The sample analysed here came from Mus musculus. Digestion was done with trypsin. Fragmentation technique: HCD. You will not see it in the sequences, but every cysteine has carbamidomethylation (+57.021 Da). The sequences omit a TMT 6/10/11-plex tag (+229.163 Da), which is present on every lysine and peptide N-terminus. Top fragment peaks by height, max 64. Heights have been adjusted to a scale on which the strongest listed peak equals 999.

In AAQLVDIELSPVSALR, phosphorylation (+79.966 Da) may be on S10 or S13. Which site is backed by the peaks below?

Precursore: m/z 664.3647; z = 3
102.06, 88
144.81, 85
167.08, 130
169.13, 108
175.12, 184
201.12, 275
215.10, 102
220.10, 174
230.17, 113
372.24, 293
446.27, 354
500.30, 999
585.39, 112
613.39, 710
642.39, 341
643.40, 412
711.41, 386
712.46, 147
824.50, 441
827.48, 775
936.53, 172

Localized to S10: AAQLVDIELS[Phospho]PVSALR. The assignment to S10 agrees with y4 at 446.27 and y6 at 642.39, while the assignment to S13 does not.

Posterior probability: 99%
Annotation: 102.06 -> imm. E, 175.12 -> y1, 215.10 -> int. VD, 230.17 -> tag ion, 372.24 -> b2, 446.27 -> y4, 500.30 -> b3, 585.39 -> a4, 613.39 -> b4, 642.39 -> y6, 711.41 -> y7-H3PO4, 712.46 -> b5, 824.50 -> y8-H3PO4, 827.48 -> b6